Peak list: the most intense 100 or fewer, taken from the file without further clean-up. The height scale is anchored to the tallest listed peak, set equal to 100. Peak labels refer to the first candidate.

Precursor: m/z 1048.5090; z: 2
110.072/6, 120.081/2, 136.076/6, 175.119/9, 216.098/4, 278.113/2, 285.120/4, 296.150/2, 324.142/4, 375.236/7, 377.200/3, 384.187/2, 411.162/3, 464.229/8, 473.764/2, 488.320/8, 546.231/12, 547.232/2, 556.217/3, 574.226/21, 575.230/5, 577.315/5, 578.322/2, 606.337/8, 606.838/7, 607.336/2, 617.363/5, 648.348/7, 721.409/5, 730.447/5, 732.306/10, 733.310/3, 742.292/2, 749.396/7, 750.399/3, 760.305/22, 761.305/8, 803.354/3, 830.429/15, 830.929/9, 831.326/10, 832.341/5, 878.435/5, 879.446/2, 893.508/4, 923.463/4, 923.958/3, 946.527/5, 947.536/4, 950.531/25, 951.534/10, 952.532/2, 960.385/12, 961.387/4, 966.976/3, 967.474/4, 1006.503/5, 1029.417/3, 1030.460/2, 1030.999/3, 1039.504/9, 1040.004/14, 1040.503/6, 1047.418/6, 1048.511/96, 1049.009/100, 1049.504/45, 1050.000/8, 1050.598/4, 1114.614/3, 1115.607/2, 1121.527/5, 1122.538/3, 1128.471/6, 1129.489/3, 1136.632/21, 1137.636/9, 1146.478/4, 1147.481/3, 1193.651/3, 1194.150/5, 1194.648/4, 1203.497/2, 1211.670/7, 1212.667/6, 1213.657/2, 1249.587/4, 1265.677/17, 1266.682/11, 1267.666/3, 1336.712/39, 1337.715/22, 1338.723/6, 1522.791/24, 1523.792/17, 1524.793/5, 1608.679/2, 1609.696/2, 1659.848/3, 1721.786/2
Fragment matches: 1049.01 precursor^2+ M+1, 1048.51 precursor^2+, 1049.50 precursor^2+ M+2, 1336.71 y_12, 950.53 y_8, 1522.79 y_13, 1337.72 y_12 M+1, 760.31 b_6, 574.23 b_5, 1136.63 y_10, 1265.68 y_11, 1523.79 y_13 M+1, 830.43 y_14^2+, 1040.00 precursor-NH3^2+, 960.39 b_8, 546.23 a_5, 1266.68 y_11 M+1, 732.31 a_6, 951.53 y_8 M+1, 175.12 y_1, 830.93 y_14^2+ M+1, 1137.64 y_10 M+1, 1039.50 precursor-H2O^2+, 761.31 b_6 M+1, 1050.00 precursor^2+ M+3, 488.32 y_4, 375.24 y_3, 110.07 imm H, 136.08 imm Y, 1040.50 precursor-NH3^2+ M+1, 1338.72 y_12 M+2, 1128.47 b_10-H2O, 617.36 y_5, 730.45 y_6, 1524.79 y_13 M+2, 575.23 b_5 M+1, 961.39 b_8 M+1, 967.47 y_17^2+ M+1, 1146.48 b_10, 923.46 y_16^2+, 893.51 y_7, 966.98 y_17^2+, 733.31 a_6 M+1, 1147.48 b_10 M+1, 923.96 y_16^2+ M+1, 1659.85 y_14, 556.22 b_5-H2O, 411.16 int(SGEH), 1721.79 b_15, 1203.50 b_11, 547.23 a_5 M+1, 952.53 y_8 M+2, 742.29 b_6-H2O
Proposed peptides:
  YSGEHWAESVGYLEISLR, high
Monoisotopic mass: 2095.0011 Da; Precursor error: +1.1 ppm; Bonds covered: 14 of 17; Protein match: Cartilage-associated protein (CRTAP, O75718)

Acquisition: The sample was obtained from Homo sapiens. The proteins were cleaved with trypsin. Note that fragmentation was by HCD.